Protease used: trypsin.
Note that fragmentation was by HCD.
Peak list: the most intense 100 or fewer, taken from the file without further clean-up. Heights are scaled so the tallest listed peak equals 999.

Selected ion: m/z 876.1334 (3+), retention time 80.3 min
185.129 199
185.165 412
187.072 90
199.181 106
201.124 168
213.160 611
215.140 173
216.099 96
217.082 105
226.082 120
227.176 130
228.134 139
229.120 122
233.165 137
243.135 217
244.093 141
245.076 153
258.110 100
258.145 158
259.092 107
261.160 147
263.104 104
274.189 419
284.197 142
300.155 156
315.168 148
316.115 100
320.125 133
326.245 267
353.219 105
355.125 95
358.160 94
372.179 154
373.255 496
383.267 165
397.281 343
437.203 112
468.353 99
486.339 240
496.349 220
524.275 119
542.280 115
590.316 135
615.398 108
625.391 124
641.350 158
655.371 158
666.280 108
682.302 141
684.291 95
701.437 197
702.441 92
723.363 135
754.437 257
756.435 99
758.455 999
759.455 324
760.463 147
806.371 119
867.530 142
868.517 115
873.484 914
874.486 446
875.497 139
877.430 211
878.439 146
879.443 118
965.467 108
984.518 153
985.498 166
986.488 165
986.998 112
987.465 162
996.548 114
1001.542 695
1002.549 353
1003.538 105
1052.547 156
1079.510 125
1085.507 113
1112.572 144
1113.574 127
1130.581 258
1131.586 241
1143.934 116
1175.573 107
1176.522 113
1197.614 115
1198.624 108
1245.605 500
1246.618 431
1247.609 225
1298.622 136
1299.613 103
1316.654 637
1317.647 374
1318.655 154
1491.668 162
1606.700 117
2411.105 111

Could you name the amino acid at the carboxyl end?
Arginine, written R.

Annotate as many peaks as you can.
y2 +VR	274.19
y3 +V	373.26
y4 +I	486.34
y6 +SQ	701.44
y7 +G	758.46
y8 +D	873.48
y9 +Q	1001.54
y10 +E	1130.58
y11 +D	1245.61
y12 +A	1316.65
b2 +VL	213.16
b3 +I	326.25
b4 +A	397.28
b5 +V	496.35
b6 +E	625.39
b7 +E	754.44
b8 +L	867.53
b9 +E	996.55
y9-NH3	984.52
y10-H2O	1112.57
y12-H2O	1298.62
a2	185.17
a5	468.35
internal IA	185.13
internal AD	187.07
internal LI-CO	199.18
internal SL	201.12
internal EL-CO	215.14
internal SQ	216.10
internal DE-CO	217.08
internal EN-H2O	226.08
internal LI	227.18
internal VE	229.12
internal EL	243.14
internal EN	244.09
internal DE	245.08
internal EQ	258.11
internal EE	259.09
internal IAV	284.20
internal AVE	300.16
internal NSL	315.17
internal ADE	316.12
internal VEE	358.16
internal EEL	372.18
y6 M+1	702.44
y7 M+1	759.46
y7 M+2	760.46
y8 M+1	874.49
y8 M+2	875.50
y9 M+1	1002.55
y10-H2O M+1	1113.57
y10 M+1	1131.59
y11 M+1	1246.62
y12 M+1	1317.65
y12 M+2	1318.66

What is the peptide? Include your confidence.
VLIAVEELENSLADEQDGSQIVVR (confidence 0.90)

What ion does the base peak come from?
At m/z 758.455: y7, corresponding to the last 7 residues (GSQIVVR), charge 1+.

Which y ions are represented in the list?
y2, y3, y4, y6, y7, y8, y9, y10, y11 and y12.

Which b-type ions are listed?
b2, b3, b4, b5, b6, b7, b8 and b9.